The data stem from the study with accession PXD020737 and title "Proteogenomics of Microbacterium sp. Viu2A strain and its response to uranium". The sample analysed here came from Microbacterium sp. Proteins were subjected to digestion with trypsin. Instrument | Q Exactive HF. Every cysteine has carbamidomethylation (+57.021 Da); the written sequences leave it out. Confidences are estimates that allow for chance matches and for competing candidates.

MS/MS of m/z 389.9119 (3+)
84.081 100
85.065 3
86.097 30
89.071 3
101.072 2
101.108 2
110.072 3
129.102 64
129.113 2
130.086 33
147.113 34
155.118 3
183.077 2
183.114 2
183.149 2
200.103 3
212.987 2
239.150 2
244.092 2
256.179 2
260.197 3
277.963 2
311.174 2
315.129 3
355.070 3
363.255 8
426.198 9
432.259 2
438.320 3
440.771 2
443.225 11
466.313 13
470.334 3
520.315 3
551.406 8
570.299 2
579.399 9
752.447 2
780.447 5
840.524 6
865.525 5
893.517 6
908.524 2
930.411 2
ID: KAQDVRPIIK (99%)
Modifications: none
Calculated mass: 1166.7135 Da
Explained intensity: 81%
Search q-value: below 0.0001
Assigned peaks: y1 147.113 | y2 260.197 | y4 470.334 | y6^2 363.255 | y7 840.524 | y9^2 520.315 | b4 443.225 | b8 908.524 | y1-H2O 129.102 | y1-NH3 130.086 | b2-NH3 183.114 | b3-NH3 311.174 | b4-NH3 426.198 | a1 101.108 | int AQD 315.129 | int VRPI 466.313 | imm(K-NH3) 84.081 | imm(L/I) 86.097 | imm(Q) 101.072 | imm(R) 129.113